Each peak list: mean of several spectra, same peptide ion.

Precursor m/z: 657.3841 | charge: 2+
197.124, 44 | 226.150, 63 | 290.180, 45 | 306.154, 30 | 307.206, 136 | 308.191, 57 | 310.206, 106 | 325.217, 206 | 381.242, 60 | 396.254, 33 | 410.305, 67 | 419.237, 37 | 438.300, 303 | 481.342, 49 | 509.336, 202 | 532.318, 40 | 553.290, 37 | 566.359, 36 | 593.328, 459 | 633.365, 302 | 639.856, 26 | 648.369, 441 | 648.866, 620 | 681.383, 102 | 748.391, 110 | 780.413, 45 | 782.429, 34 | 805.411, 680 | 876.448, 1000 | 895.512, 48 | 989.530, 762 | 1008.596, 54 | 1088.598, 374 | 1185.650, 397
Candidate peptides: {"KPVIAGDTLIMR": "secure, 99%"}
PTMs: none; Monoisotopic mass: 1312.7537 Da; Bonds covered: 10 of 11
Peak assignments: 197.124 (PV internal), 226.150 (b2), 306.154 (y2), 307.206 (b3-H2O), 308.191 (b3-NH3), 310.206 (PVI internal), 325.217 (b3), 381.242 (PVIA internal), 410.305 (a4), 419.237 (y3), 438.300 (b4), 481.342 (a5), 509.336 (b5), 532.318 (y4), 553.290 (PVIAGD internal), 566.359 (b6), 593.328 (y11^2+), 633.365 (y5), 648.369 (precursor-H2O^2+), 648.866 (precursor-NH3^2+), 681.383 (b7), 748.391 (y6), 782.429 (b8), 805.411 (y7), 876.448 (y8), 895.512 (b9), 989.530 (y9), 1008.596 (b10), 1088.598 (y10), 1185.650 (y11)

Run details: Origin (species): Zea mays. The experiment used CID for fragmentation.